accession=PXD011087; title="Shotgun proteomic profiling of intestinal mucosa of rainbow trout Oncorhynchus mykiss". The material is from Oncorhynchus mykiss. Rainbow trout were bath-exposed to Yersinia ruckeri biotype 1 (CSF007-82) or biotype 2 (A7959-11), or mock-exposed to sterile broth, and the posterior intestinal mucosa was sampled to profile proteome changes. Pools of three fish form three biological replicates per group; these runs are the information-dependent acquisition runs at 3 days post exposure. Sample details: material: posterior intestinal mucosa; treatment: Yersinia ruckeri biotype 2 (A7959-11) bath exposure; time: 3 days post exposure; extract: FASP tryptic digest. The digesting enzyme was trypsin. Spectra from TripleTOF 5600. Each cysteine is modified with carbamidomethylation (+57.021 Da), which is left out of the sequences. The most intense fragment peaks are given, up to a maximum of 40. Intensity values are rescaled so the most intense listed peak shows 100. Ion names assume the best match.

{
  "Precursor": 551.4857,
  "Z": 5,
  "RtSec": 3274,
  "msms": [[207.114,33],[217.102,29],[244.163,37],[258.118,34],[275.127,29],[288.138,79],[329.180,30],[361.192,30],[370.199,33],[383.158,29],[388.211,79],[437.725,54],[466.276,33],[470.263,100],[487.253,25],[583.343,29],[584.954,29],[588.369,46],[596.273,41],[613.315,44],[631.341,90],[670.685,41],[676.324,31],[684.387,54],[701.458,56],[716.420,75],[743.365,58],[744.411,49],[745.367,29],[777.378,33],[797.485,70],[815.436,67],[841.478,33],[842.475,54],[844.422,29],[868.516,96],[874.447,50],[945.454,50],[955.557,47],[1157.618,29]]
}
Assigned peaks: 329.180 [internal SGLA], 370.199 [b3-H2O], 388.211 [b3], 584.954 [y16^3], 613.315 [b6-H2O], 631.341 [b6], 716.420 [a7], 743.365 [y7], 744.411 [b7], 844.422 [y8], 945.454 [y9], 1157.618 [y11]
Possible identities: {"LHHVSGLAWIDEHTLVTTSHDASVK": "90%"}
Modifications: none
Molecular formula: C122H189N35O38
Monoisotopic mass: 2752.3933 Da
Intensity explained: 32%